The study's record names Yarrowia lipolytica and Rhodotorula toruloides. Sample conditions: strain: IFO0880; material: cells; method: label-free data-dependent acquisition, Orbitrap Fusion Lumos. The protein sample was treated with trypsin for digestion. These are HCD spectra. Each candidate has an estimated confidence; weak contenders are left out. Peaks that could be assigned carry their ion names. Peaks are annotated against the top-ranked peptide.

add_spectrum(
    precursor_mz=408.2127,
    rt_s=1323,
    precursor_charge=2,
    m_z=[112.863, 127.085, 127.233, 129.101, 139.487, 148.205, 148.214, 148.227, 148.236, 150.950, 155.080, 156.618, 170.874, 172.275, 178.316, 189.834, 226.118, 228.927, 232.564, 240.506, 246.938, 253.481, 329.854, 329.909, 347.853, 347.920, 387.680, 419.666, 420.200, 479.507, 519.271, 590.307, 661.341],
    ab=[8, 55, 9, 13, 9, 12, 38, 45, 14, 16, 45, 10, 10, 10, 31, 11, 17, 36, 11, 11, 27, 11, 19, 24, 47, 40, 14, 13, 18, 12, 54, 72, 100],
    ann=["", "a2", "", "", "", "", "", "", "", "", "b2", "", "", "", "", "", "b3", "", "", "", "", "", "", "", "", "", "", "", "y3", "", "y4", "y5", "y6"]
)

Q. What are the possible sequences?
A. GPAAVNMR
Est. probability: 0.99

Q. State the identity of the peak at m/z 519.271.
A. The signal at m/z 519.271 is annotated y4: the last 4 residues (VNMR), charge 1+.

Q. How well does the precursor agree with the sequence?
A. The calculated value is m/z 408.2133, and the resulting error is -1.4 ppm.

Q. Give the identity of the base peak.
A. The annotation at m/z 661.341 is y6, which stands for the last 6 residues (AAVNMR), charge 1+.